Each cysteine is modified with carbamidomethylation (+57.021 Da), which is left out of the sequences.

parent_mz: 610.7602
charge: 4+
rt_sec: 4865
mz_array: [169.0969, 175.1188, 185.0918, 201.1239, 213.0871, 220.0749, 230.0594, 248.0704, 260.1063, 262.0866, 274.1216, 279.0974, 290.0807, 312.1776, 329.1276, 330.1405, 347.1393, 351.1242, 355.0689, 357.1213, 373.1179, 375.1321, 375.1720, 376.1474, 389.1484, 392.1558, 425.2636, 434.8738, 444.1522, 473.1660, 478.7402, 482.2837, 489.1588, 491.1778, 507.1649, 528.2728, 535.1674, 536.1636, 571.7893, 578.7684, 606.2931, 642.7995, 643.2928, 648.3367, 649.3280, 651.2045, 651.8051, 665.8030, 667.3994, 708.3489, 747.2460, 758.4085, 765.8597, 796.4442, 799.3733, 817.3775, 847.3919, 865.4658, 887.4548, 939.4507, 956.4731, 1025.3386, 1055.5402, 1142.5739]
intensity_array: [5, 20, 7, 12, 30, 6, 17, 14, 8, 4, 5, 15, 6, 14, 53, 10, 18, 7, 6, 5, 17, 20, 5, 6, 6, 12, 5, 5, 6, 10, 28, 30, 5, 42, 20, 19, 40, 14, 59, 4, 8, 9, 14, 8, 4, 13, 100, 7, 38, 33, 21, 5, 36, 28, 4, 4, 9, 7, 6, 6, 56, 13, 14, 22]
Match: no peptide assigned
Neutral mass: 2439.012 Da

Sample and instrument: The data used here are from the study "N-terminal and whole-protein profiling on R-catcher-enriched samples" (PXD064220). Origin (species): Homo sapiens. The sample: material: cell line lysate, R-catcher-enriched proteins; treatment: R-catcher pull-down (N-terminal arginylation binder); extract: whole-protein tryptic digest, high-pH RPLC fractionated; fraction: high-pH fraction 11. The peptides result from digestion with trypsin. Instrument = Q Exactive; fragmentation = HCD.